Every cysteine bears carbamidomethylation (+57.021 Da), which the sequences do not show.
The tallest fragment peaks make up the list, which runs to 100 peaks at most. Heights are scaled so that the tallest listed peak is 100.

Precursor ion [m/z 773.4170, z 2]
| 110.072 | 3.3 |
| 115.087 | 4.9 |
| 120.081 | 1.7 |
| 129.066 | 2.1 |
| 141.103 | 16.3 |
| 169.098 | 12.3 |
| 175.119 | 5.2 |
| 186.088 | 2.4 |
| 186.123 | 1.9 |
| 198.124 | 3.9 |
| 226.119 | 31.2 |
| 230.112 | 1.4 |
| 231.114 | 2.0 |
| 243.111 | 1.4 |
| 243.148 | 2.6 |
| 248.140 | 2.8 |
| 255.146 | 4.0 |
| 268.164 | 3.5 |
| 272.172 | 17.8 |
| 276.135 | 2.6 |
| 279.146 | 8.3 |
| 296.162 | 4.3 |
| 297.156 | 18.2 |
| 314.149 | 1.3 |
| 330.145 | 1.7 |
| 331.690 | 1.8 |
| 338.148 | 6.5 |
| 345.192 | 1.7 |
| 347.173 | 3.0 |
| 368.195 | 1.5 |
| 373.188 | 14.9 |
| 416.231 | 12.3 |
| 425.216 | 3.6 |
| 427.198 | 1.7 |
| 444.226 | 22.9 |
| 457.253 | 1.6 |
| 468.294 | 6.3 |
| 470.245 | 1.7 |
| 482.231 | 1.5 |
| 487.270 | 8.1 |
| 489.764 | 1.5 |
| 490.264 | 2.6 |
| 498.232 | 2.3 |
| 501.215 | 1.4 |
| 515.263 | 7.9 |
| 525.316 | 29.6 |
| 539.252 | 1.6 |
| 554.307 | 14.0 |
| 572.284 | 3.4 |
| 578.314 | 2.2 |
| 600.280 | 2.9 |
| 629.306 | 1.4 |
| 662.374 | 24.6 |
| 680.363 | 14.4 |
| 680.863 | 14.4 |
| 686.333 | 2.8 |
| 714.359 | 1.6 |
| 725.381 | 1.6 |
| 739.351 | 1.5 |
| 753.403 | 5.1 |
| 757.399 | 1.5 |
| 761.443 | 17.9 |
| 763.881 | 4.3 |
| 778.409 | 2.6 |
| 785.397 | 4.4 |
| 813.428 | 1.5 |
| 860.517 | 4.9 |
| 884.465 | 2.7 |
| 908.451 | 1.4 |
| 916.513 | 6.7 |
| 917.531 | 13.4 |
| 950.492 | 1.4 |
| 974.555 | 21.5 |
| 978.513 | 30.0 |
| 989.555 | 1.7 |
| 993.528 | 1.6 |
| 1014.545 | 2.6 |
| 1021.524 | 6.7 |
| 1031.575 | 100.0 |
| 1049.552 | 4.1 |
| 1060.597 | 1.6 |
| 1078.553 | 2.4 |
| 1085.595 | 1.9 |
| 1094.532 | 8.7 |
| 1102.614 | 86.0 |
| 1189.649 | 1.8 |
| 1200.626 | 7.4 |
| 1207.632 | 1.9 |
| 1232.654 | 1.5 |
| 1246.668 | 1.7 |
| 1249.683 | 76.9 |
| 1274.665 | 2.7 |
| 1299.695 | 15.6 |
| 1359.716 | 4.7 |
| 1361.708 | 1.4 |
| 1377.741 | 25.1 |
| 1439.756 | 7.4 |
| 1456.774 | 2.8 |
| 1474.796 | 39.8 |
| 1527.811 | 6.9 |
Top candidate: APQFAGGGVVHGPVPR (prob. 99%)
Modified residues: none; Elemental formula: C70H108N22O18; Precursor error: -1.1 ppm; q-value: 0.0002; Protein match: Large ribosomal subunit protein uL4 (rplD, A0ABY3Z4Y5); Protein positions: 80-95; Neutral mass: 1544.819 Da; Residues whose order the peaks leave open: P13-V14
Peaks accounted for: imm(H) = 110.072 | imm(F) = 120.081 | int. AG = 129.066 | a_2 = 141.103 | b_2 = 169.098 | y_1 = 175.119 | int. AGG = 186.088 | int. PQ-CO = 198.124 | int. PQ = 226.119 | int. AGGG = 243.111 | int. QF-CO = 248.140 | y_2-NH3 = 255.146 | y_2 = 272.172 | int. QF = 276.135 | b_3-H2O = 279.146 | b_3 = 297.156 | int. QFA = 347.173 | int. PQF = 373.188 | a_4 = 416.231 | b_4-NH3 = 427.198 | b_4 = 444.226 | y_4 = 468.294 | a_5 = 487.270 | b_5-NH3 = 498.232 | b_5 = 515.263 | y_5 = 525.316 | b_6 = 572.284 | b_7 = 629.306 | y_6 = 662.374 | y_14-NH3 2+ = 680.863 | b_8 = 686.333 | a_9 = 757.399 | y_7 = 761.443 | b_9 = 785.397 | y_8 = 860.517 | b_10 = 884.465 | y_9 = 917.531 | y_10 = 974.555 | a_11 = 993.528 | y_11-NH3 = 1014.545 | b_11 = 1021.524 | y_11 = 1031.575 | b_12 = 1078.553 | y_12-NH3 = 1085.595 | y_12 = 1102.614 | y_13-NH3 = 1232.654 | a_14 = 1246.668 | y_13 = 1249.683 | b_14 = 1274.665 | y_14 = 1377.741 | y_15 = 1474.796

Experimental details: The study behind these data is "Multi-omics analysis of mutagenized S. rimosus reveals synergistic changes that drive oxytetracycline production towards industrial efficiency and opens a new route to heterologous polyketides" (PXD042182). This sample is of Streptomyces rimosus subsp. rimosus origin. Sample conditions: material: cells. enzyme=trypsin. Spectrometer: Q Exactive HF. The peak lists were processed by MaxQuant, which moves fragments of known charge to their 1+ m/z.